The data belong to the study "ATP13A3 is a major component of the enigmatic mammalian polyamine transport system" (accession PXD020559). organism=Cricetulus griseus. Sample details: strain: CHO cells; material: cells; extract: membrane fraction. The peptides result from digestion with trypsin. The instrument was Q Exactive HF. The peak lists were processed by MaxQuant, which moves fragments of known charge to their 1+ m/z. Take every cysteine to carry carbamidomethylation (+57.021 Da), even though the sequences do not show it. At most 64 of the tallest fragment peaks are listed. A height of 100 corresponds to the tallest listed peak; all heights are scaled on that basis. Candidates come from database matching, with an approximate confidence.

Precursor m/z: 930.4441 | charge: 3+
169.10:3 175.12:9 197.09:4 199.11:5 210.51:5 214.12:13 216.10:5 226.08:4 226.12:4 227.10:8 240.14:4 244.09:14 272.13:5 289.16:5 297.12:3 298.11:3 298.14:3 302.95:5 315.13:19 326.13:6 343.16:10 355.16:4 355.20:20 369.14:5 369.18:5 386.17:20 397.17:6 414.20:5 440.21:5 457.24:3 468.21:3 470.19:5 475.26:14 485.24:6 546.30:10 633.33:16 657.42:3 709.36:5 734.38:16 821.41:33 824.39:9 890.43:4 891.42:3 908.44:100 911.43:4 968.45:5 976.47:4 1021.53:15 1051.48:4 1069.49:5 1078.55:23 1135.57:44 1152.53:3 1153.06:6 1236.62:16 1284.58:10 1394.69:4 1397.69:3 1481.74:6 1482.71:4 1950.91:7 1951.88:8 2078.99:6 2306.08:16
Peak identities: y1 +R at 175.12 | y2 +N at 289.16 | y4 +SV at 475.26 | y5 +A at 546.30 | y6 +S at 633.33 | y7 +T at 734.38 | y8 +S at 821.41 | y9 +S at 908.44 | y10 +I at 1021.53 | y11 +G at 1078.55 | y12 +G at 1135.57 | y13 +T at 1236.62 | y15 +GT at 1394.69 | y16 +S at 1481.74 | y20 at 1950.91 | y21 +K at 2078.99 | y23++ +PE at 1153.06 | b2 +VN at 214.12 | b3 +E at 343.16 | b4 +A at 414.20 | b5 +A at 485.24 | y2-NH3 at 272.13 | y4-H2O at 457.24 | y9-H2O at 890.43 | y9-NH3 at 891.42 | b2-NH3 at 197.09 | b3-NH3 at 326.13 | b4-NH3 at 397.17 | b5-NH3 at 468.21 | b20-NH3 at 1951.88 | internal AP at 169.10 | internal PE-CO at 199.11 | internal TGG at 216.10 | internal NE-H2O at 226.08 | internal PQ at 226.12 | internal PE at 227.10 | internal AAP at 240.14 | internal NE at 244.09 | internal NEA-H2O at 297.12 | internal APE at 298.14 | internal NEA at 315.13 | internal PEK at 355.20 | internal NEAA at 386.17 | internal PQED at 470.19 | internal PEKPQE at 709.36
Candidate peptides:
1. VNEAAPEKPQEDSGTTGGISSTSASVNR [99%]
Elemental formula: C112H185N35O48
Calculated monoisotopic mass: 2788.3111 Da
Share of listed intensity explained: 84%
Bonds covered: 20 of 27